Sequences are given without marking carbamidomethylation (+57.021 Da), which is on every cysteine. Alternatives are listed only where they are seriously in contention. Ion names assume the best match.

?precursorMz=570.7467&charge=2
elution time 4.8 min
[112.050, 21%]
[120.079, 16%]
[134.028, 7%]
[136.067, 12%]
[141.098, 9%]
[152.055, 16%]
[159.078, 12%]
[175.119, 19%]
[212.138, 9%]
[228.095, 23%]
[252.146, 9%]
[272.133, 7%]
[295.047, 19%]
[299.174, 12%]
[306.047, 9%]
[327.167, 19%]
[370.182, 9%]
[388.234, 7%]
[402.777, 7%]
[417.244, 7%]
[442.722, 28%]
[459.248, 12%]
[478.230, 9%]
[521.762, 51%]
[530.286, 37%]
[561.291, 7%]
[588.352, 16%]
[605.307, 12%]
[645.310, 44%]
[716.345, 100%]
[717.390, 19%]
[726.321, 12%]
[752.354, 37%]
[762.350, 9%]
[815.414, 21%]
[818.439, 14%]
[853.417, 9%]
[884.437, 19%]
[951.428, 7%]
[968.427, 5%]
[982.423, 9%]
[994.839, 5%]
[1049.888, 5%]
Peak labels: 120.079 -> immonium F; 159.078 -> b2; 175.119 -> y1; 228.095 -> b3-H3PO4; 327.167 -> b4-H3PO4; 442.722 -> y8-H3PO4++; 459.248 -> y3; 521.762 -> prec-H3PO4++; 530.286 -> y4; 645.310 -> y5; 716.345 -> y6; 815.414 -> y7; 884.437 -> y8-H3PO4; 982.423 -> y8
Putative peptide: SAS[Phospho]VADAFHR, 99%
Formula: C45H70N15O18P | Calculated mass: 1139.4761 Da | Backbone bonds with an ion: 7 of 9 | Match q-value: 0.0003 | Precursor neutral mass: 1139.479 Da

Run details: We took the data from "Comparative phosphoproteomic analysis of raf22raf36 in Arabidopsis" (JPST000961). Derived from Arabidopsis thaliana. The proteins underwent trypsin digestion. Spectra from TripleTOF 5600.